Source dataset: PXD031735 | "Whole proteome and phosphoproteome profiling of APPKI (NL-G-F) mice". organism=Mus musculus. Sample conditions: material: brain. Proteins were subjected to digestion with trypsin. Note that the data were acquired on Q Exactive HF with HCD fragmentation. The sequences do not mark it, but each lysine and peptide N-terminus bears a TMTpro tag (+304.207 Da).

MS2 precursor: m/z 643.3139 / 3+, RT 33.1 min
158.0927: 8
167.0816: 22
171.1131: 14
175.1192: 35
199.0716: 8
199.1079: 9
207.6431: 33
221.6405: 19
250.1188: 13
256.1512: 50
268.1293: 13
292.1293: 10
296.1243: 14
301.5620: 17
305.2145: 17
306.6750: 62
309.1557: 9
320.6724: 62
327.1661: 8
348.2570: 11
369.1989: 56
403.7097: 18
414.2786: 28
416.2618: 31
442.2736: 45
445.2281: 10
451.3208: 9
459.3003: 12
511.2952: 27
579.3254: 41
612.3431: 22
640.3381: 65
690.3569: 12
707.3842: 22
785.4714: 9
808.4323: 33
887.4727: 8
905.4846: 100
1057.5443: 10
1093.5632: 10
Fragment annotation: 175.1192 (y1) | 416.2618 (y4) | 579.3254 (y5) | 707.3842 (y6) | 808.4323 (y7) | 905.4846 (y8) | 1093.5632 (y10) | 442.2736 (b1) | 221.6405 (b1²⁺) | 158.0927 (y1-NH3) | 690.3569 (y6-NH3) | 887.4727 (y8-H2O) | 511.2952 (b2-H3PO4) | 256.1512 (b2-H3PO4²⁺) | 640.3381 (b3-H3PO4) | 320.6724 (b3-H3PO4²⁺) | 369.1989 (b4-H3PO4²⁺) | 414.2786 (a1) | 171.1131 (int TP-CO) | 199.1079 (int TP) | 292.1293 (int QY) | 309.1557 (int PTQ-H2O) | 327.1661 (int PTQ) | 305.2145 (cleaved tag)
Top hit: HS(ph)EPSTPTQYGALR
ID confidence: 99%
Elemental formula: C74[13C]7H128N21[15N]2O29P
Theoretical neutral mass: 1926.9161 Da
Mass error: +1.9 ppm
Explained intensity: 72%
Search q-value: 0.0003
Organism: Mus musculus